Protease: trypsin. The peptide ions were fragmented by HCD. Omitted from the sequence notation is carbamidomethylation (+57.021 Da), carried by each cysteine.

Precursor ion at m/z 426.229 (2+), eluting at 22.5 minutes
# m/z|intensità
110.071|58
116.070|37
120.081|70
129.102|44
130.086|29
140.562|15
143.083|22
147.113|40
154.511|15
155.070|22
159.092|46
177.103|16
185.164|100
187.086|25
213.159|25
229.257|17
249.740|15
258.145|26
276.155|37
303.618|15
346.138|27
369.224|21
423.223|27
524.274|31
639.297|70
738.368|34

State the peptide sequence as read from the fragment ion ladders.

Precursor m/z = 426.229, charge = 2+, neutral mass = 850.443 Da.

y ladder from the C-terminus, baseline water + proton = 19.018:
y1 147.113: +128.095 = K
y2 276.155: +129.042 = E
y3 423.223: +147.068 = F
y4 524.274: +101.051 = T
y5 639.297: +115.023 = D
y6 738.368: +99.071 = V
From the last y ion to the intact peptide (MH+): 113.08 = L/I

The sequence assigned to this spectrum is LVDTFEK, and its computed mass is 850.444 Da. Telling L from I takes more than these masses.

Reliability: very strong, 99%
Labelled peaks: Imm-F at 120.081, y1-H2O at 129.102, y1-NH3 at 130.086, y1 at 147.113, a2 at 185.164, b2 at 213.159, y2-H2O at 258.145, y2 at 276.155, y3 at 423.223, y4 at 524.274, y5 at 639.297, y6 at 738.368